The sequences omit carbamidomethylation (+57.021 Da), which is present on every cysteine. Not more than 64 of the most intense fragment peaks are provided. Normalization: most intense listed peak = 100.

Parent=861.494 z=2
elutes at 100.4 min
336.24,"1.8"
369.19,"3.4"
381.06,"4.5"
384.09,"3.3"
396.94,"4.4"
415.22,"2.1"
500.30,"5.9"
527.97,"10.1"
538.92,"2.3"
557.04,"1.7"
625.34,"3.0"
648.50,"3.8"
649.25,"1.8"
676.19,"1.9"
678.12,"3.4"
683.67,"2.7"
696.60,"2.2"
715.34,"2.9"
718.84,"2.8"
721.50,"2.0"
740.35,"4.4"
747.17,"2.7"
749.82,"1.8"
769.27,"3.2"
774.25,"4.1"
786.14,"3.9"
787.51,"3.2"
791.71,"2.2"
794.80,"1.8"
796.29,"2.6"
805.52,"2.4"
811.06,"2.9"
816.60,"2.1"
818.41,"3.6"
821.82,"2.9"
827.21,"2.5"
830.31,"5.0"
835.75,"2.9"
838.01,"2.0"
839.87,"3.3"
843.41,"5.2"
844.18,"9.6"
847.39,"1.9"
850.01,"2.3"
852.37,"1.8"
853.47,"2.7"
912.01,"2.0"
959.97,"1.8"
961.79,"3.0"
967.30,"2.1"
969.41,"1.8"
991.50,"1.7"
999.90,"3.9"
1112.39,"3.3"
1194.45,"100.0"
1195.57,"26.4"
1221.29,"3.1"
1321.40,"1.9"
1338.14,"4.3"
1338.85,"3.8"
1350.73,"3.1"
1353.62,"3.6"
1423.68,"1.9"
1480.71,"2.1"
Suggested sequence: IEEGVPQFLVLISSGK[Label:13C(6)]
Confidence: outside chance
Next best: nothing close
Labelled peaks:
  384.09 y4
  527.97 b5
  625.34 b6
  740.35 y14^2
  1112.39 b10
  1194.45 y11
  1195.57 y11 M+1
  1350.73 y13

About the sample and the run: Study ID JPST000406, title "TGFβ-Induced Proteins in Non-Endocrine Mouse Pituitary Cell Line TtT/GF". Taxonomy: Mus musculus. Sample conditions: strain: TtT/GF; material: cultured cells; silac mix: vehicle (light) and TGFβ (heavy); fraction: fraction 3. Protease used: trypsin. Recorded on LTQ Orbitrap. The fragment scans are low resolution (about ±0.5 m/z).